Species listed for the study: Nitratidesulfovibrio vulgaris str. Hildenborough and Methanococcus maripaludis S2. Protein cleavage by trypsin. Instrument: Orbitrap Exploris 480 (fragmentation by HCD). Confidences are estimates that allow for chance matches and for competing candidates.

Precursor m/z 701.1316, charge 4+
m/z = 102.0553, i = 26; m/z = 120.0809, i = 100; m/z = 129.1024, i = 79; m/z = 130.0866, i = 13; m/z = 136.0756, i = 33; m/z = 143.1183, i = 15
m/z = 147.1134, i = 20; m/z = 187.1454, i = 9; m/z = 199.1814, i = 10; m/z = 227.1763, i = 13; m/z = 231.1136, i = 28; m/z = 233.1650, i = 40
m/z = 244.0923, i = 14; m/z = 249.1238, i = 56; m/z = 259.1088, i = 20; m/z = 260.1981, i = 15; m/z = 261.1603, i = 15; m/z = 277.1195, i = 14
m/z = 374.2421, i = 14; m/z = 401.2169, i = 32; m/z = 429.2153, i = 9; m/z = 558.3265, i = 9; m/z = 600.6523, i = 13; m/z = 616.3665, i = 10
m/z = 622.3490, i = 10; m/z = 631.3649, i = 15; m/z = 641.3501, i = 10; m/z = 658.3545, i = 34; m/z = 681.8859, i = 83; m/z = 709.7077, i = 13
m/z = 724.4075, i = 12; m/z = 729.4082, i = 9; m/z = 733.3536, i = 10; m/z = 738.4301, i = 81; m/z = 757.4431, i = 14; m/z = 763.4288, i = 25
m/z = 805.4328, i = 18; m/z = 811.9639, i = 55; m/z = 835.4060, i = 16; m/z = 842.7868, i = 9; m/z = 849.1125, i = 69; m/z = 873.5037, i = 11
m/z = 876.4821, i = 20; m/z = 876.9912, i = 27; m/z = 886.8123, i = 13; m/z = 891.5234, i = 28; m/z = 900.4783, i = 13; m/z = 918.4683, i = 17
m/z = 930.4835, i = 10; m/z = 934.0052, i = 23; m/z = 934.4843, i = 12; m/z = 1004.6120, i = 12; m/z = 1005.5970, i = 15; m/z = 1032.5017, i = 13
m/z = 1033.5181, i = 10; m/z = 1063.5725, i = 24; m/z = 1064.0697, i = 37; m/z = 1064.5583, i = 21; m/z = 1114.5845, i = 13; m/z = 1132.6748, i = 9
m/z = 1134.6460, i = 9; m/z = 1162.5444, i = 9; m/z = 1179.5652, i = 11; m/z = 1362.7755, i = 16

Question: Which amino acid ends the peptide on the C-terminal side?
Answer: Residue: lysine (K).

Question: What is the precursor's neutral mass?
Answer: M = (m/z − 1.00728) × 4 = 2800.497 Da.

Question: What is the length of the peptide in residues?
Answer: 23 residues.

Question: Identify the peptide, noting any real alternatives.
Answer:
1. EFGIKTPYNEFITEQIKFLENLK (high, 90%)

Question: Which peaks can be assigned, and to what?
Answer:
147.1134 → y1
260.1981 → y2
374.2421 → y3
616.3665 → y5
763.4288 → y6
891.5234 → y7
1004.6120 → y8
1132.6748 → y9
631.3649 → y10²⁺
1362.7755 → y11
681.8859 → y11²⁺
738.4301 → y12²⁺
811.9639 → y13²⁺
876.4821 → y14²⁺
1063.5725 → y17²⁺
277.1195 → b2
1179.5652 → b10
835.4060 → b14²⁺
129.1024 → y1-H2O
130.0866 → y1-NH3
873.5037 → y7-H2O
558.3265 → y9-NH3²⁺
622.3490 → y10-H2O²⁺
729.4082 → y12-H2O²⁺
259.1088 → b2-H2O
429.2153 → b4-H2O
658.3545 → b6-H2O
918.4683 → b8-H2O
1032.5017 → b9-H2O
1033.5181 → b9-NH3
1162.5444 → b10-NH3
102.0553 → a1
249.1238 → a2
233.1650 → internal FI-CO
244.0923 → internal NE
261.1603 → internal FI
120.0809 → imm(F)
136.0756 → imm(Y)
876.9912 → y14²⁺ M+1
1064.0697 → y17²⁺ M+1